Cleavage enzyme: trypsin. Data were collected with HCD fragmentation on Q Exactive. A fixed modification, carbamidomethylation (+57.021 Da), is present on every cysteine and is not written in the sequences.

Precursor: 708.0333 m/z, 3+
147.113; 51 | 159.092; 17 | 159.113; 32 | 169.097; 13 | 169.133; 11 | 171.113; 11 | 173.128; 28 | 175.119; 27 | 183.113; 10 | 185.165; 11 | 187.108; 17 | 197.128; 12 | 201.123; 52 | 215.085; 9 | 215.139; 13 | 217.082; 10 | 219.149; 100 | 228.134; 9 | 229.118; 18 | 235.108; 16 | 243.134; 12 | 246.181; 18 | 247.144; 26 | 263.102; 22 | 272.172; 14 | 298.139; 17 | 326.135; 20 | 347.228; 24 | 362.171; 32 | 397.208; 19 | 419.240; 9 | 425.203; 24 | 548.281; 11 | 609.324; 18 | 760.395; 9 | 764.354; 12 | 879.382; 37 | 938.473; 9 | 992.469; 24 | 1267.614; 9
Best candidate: VFDIDPVRDEVLDFDTVK
Est. probability: 0.90
Competing matches: nothing close
Mods: none; Chemical formula: C96H148N22O32; Theoretical neutral mass: 2121.0630 Da; Precursor error: +7.1 ppm; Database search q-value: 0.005; Protein match: formate C-acetyltransferase (CGS55_16445, A0A2A6ZVZ0); Protein positions: 70-87; Observed mass: 2121.078 Da; Residues the ladder does not order: V1-F2, I4-D13, F14-D15
Identified fragments: y1 147.11, a2 219.15, y2 246.18, b2 247.14, y3 347.23, b3 362.17, y5 609.32, y16^2 938.47